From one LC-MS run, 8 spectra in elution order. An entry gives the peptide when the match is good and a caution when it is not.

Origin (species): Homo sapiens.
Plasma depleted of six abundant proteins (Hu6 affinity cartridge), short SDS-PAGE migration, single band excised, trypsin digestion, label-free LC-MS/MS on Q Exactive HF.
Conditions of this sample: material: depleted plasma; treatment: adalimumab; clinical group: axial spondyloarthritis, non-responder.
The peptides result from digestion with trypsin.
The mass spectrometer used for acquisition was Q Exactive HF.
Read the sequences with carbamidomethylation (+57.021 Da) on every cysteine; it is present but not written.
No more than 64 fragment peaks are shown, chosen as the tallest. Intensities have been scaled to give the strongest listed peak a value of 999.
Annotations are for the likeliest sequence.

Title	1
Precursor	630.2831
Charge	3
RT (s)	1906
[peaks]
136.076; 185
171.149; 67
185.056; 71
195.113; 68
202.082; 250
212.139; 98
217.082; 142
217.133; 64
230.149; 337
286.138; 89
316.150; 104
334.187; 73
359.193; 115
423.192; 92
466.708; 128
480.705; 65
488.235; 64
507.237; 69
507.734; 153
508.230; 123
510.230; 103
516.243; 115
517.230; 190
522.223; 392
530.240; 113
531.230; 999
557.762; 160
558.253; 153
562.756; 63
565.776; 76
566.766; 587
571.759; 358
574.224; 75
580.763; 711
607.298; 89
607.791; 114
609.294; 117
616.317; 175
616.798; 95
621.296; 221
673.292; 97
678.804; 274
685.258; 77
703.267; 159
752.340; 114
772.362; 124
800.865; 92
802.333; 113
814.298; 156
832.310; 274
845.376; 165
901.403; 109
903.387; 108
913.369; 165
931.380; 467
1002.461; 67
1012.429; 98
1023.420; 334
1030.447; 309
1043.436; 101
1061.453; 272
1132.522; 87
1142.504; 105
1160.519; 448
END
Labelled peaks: 1023.420 = y9, 678.804 = y12²⁺, 752.340 = y13²⁺, 800.865 = y14²⁺, 901.403 = y16²⁺, 202.082 = b2, 230.149 = y2-H2O, 185.056 = b2-NH3
Plausible peptides:
- SNSPFPVHPGTAECCTK, probability 80%
Precursor neutral mass: 1887.827 Da

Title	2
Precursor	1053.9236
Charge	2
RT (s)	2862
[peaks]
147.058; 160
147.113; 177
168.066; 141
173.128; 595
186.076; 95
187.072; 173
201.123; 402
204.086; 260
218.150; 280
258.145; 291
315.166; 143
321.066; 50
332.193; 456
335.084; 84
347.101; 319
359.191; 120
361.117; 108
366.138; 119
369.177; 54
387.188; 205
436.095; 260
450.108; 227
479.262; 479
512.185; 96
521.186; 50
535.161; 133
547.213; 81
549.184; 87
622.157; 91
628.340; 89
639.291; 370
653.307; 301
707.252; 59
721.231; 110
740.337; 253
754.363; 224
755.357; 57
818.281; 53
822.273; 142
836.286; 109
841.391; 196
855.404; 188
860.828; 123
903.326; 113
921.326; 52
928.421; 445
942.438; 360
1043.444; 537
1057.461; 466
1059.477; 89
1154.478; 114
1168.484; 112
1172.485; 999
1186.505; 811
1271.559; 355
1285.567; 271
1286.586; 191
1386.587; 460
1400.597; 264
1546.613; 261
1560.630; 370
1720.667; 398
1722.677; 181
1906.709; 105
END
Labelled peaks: 147.113 = y1, 218.150 = y2, 332.193 = y3, 479.262 = y4, 639.291 = y5, 740.337 = y6, 841.391 = y7, 928.421 = y8, 1043.444 = y9, 1172.485 = y10, 1271.559 = y11, 1400.597 = y12, 1560.630 = y13, 1720.667 = y14, 860.828 = y14²⁺, 1906.709 = y16, 201.123 = b2, 258.145 = b3, 387.188 = b4, 547.213 = b5, 707.252 = b6, 836.286 = b7, 315.166 = y3-NH3, 1154.478 = y10-H2O, 369.177 = b4-H2O, 818.281 = b7-H2O, 173.128 = a2, 359.191 = a4, 187.072 = GE internal, 321.066 = CC internal, 347.101 = GEC internal, 450.108 = ECC internal
Plausible peptides:
- SLGECCD(+14.02)VEDSTTCFNAK, probability 35%
- SLGECCDVE(+14.02)DSTTCFNAK, probability 25%
- SLGECCDVED(+14.02)STTCFNAK, probability 25%
Too few site-determining ions to place the modification firmly.
Species: Homo sapiens
Precursor neutral mass: 2105.833 Da

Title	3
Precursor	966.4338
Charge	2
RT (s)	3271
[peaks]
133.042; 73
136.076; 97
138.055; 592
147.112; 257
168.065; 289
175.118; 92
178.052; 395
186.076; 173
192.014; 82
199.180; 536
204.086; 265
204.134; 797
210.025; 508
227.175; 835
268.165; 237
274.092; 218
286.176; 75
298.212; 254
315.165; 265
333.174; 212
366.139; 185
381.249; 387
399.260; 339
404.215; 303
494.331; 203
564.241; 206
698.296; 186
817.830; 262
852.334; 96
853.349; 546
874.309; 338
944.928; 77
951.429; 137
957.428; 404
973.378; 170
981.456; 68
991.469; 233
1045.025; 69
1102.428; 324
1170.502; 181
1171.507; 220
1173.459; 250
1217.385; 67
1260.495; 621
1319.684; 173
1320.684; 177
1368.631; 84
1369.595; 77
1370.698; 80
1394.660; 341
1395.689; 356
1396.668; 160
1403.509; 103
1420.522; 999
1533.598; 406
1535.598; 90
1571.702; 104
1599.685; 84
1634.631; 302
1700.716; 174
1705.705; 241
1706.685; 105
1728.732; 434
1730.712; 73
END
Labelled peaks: 147.112 = y1, 204.134 = y2, 333.174 = y3, 404.215 = y4, 564.241 = y5, 852.334 = y7, 1102.428 = y9, 1173.459 = y10, 1260.495 = y11, 1420.522 = y12, 1533.598 = y13, 1634.631 = y14, 817.830 = y14²⁺, 1705.705 = y15, 853.349 = y15²⁺, 227.175 = b2, 298.212 = b3, 399.260 = b4, 981.456 = b9, 1368.631 = b12, 1599.685 = b14, 1728.732 = b15, 315.165 = y3-H2O, 1403.509 = y12-NH3, 381.249 = b4-H2O, 494.331 = b5-H2O, 199.180 = a2, 1571.702 = a14, 957.428 = prec-H2O²⁺, 268.165 = LAT-H2O internal, 286.176 = LAT internal, 133.042 = imm C(cam)
Plausible peptides:
- LLATLCSAEVCQCAEGK and a sodium ion in place of a proton (+21.982 Da), position not fixed by the fragments, probability 90%
Precursor neutral mass: 1930.853 Da

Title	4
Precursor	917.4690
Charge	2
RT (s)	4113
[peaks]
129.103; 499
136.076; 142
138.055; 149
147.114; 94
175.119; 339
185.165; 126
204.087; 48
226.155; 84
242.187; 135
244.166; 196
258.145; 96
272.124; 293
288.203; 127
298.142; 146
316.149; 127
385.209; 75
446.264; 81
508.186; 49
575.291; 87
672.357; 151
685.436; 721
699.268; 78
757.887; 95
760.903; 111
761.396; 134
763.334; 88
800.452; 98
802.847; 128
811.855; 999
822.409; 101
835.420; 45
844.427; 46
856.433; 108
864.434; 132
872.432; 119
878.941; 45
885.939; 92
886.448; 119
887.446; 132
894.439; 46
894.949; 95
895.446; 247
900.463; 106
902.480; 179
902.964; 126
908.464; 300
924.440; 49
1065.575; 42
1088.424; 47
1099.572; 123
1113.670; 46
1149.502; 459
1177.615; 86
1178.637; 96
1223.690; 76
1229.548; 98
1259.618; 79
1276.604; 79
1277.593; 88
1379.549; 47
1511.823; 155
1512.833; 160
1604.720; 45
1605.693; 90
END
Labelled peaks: 175.119 = y1, 288.203 = y2, 685.436 = y6, 1113.670 = y10, 1149.502 = b10, 908.464 = prec-H2O²⁺, 385.209 = VLDG internal
Plausible peptides:
- SPEQQETVLDGNLIIR, carrying a sodium ion in place of a proton (+21.982 Da) at an undetermined site, probability 40%
Precursor neutral mass: 1832.923 Da

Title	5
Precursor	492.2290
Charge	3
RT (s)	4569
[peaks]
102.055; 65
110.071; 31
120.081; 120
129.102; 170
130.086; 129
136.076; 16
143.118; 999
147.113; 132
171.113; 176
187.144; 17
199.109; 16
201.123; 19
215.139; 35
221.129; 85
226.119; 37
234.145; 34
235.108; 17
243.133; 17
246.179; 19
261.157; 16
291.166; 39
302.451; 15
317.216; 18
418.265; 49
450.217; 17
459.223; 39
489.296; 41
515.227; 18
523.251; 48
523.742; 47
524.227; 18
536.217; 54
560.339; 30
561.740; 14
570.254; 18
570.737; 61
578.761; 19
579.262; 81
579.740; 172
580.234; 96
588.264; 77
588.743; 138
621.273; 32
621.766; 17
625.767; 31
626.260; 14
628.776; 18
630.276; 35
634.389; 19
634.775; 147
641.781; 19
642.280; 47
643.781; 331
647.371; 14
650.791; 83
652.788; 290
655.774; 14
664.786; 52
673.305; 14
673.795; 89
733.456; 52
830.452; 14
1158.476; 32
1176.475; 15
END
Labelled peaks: 147.113 = y1, 234.145 = y2, 291.166 = y3, 523.742 = y9²⁺, 588.264 = y10²⁺, 652.788 = y11²⁺, 171.113 = b2, 129.102 = y1-H2O, 130.086 = y1-NH3, 515.227 = y9-NH3²⁺, 579.262 = y10-H2O²⁺, 643.781 = y11-H2O²⁺, 143.118 = a2, 201.123 = SL internal, 215.139 = LE-CO internal, 235.108 = FS internal, 243.133 = LE internal, 102.055 = imm E, 120.081 = imm F
Plausible peptides:
- GLEEELQFSLGSK with a calcium ion in place of two protons (+37.947 Da); the site is not settled, probability 90%
Precursor neutral mass: 1473.665 Da

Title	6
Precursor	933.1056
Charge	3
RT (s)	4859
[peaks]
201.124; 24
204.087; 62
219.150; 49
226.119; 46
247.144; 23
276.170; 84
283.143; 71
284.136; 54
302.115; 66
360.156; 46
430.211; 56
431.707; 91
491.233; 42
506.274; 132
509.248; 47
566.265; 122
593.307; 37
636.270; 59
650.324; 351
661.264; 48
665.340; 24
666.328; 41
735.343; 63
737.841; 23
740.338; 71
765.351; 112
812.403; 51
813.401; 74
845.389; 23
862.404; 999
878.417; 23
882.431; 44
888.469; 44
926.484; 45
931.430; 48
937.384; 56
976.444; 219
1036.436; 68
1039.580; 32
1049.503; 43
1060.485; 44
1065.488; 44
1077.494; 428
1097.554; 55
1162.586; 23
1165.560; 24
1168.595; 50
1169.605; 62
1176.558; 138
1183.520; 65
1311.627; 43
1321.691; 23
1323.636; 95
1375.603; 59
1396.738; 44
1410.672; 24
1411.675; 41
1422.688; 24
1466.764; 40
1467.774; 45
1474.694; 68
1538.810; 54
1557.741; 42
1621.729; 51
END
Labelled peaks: 506.274 = y4, 650.324 = y6, 765.351 = y7, 862.404 = y8, 431.707 = y8²⁺, 976.444 = y9, 1077.494 = y10, 1176.558 = y11, 1323.636 = y12, 1422.688 = y13, 593.307 = b5, 740.338 = b6, 1375.603 = b11, 1474.694 = b12, 737.841 = b12²⁺, 1621.729 = b13, 845.389 = y8-NH3, 1060.485 = y10-NH3, 1410.672 = b12-CH4SO, 1557.741 = b13-CH4SO, 1065.488 = b18-H2O²⁺, 283.143 = a2, 201.124 = VT internal, 219.150 = VF-CO internal, 247.144 = VF internal, 276.170 = FK internal, 302.115 = PGM(+15.99) internal, 360.156 = PFD internal, 430.211 = KPGM(+15.99) internal, 636.270 = PFDLM(+31.99) internal, 661.264 = PGM(+15.99)PFD internal
Plausible peptides:
- YFKPGM(+15.99)PFDLM(+31.99)VFVTNPDGSPAYR, probability 25%
- YFKP(+15.99)GMPFDLM(+31.99)VFVTNPDGSPAYR, probability 10%
Too few site-determining ions to place the modification firmly.
Precursor neutral mass: 2796.295 Da

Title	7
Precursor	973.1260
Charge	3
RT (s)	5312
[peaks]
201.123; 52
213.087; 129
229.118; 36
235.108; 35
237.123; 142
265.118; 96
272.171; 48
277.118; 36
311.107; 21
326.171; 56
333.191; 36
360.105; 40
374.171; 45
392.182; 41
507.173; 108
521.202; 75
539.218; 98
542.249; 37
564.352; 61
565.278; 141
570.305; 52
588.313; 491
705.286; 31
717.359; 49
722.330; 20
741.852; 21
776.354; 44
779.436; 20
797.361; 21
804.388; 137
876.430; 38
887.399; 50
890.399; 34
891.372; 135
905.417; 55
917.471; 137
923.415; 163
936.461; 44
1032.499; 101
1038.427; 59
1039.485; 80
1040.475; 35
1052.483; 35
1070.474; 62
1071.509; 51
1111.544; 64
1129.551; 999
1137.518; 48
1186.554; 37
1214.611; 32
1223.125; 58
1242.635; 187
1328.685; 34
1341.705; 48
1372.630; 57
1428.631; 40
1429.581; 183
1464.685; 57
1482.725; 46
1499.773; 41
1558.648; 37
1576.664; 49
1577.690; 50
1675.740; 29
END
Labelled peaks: 333.191 = y2, 588.313 = y5, 717.359 = y6, 804.388 = y7, 917.471 = y8, 1032.499 = y9, 1129.551 = y10, 565.278 = y10²⁺, 1242.635 = y11, 1341.705 = y12, 229.118 = b2, 392.182 = b3, 539.218 = b4, 923.415 = b8, 570.305 = y5-H2O, 1111.544 = y10-H2O, 374.171 = b3-H2O, 521.202 = b4-H2O, 705.286 = b6-H2O, 1052.483 = b9-H2O, 1558.648 = b13-NH3, 201.123 = a2, 213.087 = PD internal, 311.107 = YM(+15.99) internal, 326.171 = IPD internal, 542.249 = PDISE internal
Plausible peptides:
- EVYM(+15.99)PSSIFQDDFVIPDISEPGTWK picked at isotope +1, probability 50%
- EVYM(+15.99)PSSIFQ(+0.98)DDFVIPDISEPGTWK, probability 40%
Deamidation and a 13C precursor both add about 1 Da.
Precursor neutral mass: 2916.356 Da (M+1 peak)

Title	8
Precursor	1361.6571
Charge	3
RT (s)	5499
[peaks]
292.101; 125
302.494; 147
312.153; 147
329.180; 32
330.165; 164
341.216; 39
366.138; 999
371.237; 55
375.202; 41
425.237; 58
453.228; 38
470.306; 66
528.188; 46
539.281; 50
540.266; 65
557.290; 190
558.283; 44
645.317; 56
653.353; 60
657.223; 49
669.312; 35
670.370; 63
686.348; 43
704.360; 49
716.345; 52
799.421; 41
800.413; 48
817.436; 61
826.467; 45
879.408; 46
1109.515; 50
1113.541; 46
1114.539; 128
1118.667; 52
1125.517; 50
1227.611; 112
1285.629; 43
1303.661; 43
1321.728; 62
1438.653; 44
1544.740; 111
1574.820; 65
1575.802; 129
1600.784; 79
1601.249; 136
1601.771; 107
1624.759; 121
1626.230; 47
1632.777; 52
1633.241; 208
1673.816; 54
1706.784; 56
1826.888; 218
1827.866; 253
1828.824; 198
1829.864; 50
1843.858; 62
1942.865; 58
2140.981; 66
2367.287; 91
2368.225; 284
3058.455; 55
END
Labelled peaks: 1114.539 = y9, 1227.611 = y10, 1544.740 = y12, 1827.866 = y15, 2140.981 = y18, 1633.241 = y28²⁺, 1706.784 = y29²⁺, 330.165 = b3, 557.290 = b5, 670.370 = b6, 817.436 = b7, 1601.249 = y28-CH4SO²⁺, 1624.759 = y28-NH3²⁺, 312.153 = b3-H2O, 425.237 = b4-H2O, 539.281 = b5-H2O, 540.266 = b5-NH3, 653.353 = b6-NH3, 799.421 = b7-H2O, 800.413 = b7-NH3, 329.180 = TIN internal, 341.216 = INL internal, 375.202 = NLF internal, 645.317 = PATLFD internal
Plausible peptides:
- IDTINLFPATLFDAYM(+15.99)VAQNPGEWMLSCQ(+0.98)NLNHLK picked at isotope +1, probability 90%
Elemental formula: C183H277N45O55S3
Bond coverage: 9 of 34
Species: Homo sapiens
Precursor neutral mass: 4081.949 Da (M+1 peak)